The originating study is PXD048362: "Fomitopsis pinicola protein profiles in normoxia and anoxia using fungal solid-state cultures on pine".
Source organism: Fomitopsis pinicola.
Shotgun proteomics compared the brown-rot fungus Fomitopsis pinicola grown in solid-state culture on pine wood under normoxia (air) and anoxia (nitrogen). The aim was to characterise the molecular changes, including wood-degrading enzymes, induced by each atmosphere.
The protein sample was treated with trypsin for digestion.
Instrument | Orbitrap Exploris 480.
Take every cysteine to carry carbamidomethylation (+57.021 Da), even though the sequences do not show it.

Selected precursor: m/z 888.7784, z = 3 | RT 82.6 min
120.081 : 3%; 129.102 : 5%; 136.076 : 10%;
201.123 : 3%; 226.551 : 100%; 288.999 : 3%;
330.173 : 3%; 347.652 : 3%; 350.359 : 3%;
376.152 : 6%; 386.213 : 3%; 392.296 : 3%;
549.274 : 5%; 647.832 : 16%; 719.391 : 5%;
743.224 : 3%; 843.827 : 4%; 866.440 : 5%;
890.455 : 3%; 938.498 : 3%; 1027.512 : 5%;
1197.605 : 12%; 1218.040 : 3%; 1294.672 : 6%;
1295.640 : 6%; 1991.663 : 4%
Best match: DLM(+15.99)ATAKPYYISPPYAFVAYPNR (good)
Molecular formula: C126H182N28O34S
Theoretical neutral mass: 2663.3094 Da
Precursor error: +1.5 ppm
Backbone bonds with an ion: 7 of 22
From protein: Saccharopine dehydrogenase [NADP(+), L-glutamate-forming] (DAEQUDRAFT_678450, A0A165LK28)
Protein positions: 503-525
Matched peaks: imm(F) (120.081), imm(Y) (136.076), a2 (201.123), b3 (376.152), y3 (386.213), y4 (549.274), y11^2+ (647.832), y6 (719.391), y7 (866.440), y10 (1197.605), y11 (1294.672)